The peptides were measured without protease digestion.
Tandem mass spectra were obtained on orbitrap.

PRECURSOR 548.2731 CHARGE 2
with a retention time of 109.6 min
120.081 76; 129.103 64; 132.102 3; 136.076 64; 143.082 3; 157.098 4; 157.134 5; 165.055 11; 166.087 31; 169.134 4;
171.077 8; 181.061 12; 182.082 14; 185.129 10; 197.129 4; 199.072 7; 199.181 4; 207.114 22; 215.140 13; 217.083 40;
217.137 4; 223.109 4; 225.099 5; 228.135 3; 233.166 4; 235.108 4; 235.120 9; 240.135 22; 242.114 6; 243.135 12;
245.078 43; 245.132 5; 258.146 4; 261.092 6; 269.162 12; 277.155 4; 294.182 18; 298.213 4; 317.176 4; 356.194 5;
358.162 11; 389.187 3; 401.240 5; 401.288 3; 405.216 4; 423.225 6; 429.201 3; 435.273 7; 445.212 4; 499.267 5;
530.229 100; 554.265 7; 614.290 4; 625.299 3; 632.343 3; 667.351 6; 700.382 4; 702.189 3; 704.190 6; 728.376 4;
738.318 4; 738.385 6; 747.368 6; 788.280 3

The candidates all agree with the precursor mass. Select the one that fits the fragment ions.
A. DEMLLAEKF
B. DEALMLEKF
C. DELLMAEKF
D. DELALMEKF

D. Matched b and y ions stand at 4 for A, 6 for B, 7 for C and 9 for D.

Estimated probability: 0.99
Fragment annotation:
| m/z | ion |
|---|---|
| 120.081 | imm(F) |
| 166.087 | y1 |
| 217.083 | a2 |
| 245.078 | b2 |
| 277.155 | y2-NH3 |
| 294.182 | y2 |
| 298.213 | LAL internal |
| 358.162 | b3 |
| 389.187 | MEK internal |
| 405.216 | y3-H2O |
| 423.225 | y3 |
| 429.201 | b4 |
| 445.212 | ALME internal |
| 554.265 | y4 |
| 667.351 | y5 |
| 738.385 | y6 |